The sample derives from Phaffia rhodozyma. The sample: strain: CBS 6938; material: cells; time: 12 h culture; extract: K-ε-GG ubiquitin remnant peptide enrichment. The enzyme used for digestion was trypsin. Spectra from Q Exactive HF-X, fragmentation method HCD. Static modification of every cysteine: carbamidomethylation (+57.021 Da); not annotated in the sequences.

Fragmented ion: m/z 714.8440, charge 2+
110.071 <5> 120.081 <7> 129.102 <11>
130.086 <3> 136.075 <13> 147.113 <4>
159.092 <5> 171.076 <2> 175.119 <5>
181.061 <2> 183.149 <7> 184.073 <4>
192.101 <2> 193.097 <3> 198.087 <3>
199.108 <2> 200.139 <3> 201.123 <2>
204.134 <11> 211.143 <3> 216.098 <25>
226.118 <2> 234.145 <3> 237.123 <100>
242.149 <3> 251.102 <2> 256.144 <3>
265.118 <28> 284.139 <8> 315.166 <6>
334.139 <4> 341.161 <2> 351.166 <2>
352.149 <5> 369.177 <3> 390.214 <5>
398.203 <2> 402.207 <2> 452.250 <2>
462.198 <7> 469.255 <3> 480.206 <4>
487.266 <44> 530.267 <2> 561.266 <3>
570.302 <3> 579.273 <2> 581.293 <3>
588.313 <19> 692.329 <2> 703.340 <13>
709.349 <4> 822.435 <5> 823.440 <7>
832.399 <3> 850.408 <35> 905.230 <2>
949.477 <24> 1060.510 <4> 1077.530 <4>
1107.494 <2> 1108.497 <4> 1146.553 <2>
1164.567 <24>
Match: TYSQVFDTPWGK
Probability correct: 99%
Modifications: none
Molecular formula: C67H93N15O20
Theoretical neutral mass: 1427.6721 Da
Precursor mass error: +0.9 ppm
Share of listed intensity explained: 84%
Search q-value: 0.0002
Protein: Carbon-nitrogen hydrolase (A0A0F7SUD4)
Taxon: Phaffia rhodozyma
Stretches of unproven order: T1-Y2
Identified fragments:
- imm F, 120.081
- y1-H2O, 129.102
- y1-NH3, 130.086
- imm Y, 136.075
- y1, 147.113
- imm W, 159.092
- int. SQ-H2O, 198.087
- int. TP, 199.108
- y2, 204.134
- int. SQ, 216.098
- a2, 237.123
- int. YS, 251.102
- int. PW-CO, 256.144
- b2, 265.118
- int. PW, 284.139
- int. SQV, 315.166
- b3-H2O, 334.139
- int. PWG, 341.161
- b3, 352.149
- y3, 390.214
- b4-H2O, 462.198
- y4-H2O, 469.255
- b4, 480.206
- y4, 487.266
- y9-H2O++, 530.267
- b5-H2O, 561.266
- y5-H2O, 570.302
- b5, 579.273
- y5, 588.313
- y6, 703.340
- y7-H2O, 832.399
- y7, 850.408
- y8, 949.477
- y9-NH3, 1060.510
- y9, 1077.530
- y10-H2O, 1146.553
- y10, 1164.567
Probable second peptide in the scan: TKFNPTTSDDPIIQEFASK [z=3] - y2 234.145, y4 452.250, y5 581.293, y6 709.349, y7 822.435, b10 1107.494